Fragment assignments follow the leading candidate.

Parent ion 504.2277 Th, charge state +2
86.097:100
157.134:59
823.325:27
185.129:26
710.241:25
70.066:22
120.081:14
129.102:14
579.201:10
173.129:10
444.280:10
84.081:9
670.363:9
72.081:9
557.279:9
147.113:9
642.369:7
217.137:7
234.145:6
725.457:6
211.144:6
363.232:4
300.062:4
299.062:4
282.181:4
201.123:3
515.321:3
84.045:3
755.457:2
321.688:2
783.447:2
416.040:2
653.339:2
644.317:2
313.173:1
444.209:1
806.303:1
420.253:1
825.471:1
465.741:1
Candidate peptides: none found

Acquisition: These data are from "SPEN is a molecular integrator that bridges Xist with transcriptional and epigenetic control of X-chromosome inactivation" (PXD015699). Biological source: Mus musculus. Experimental condition: material: nuclear extract; extract: GFP-trap immunoprecipitate. Digestion: trypsin. Fragmentation: HCD; instrument: Q Exactive HF-X.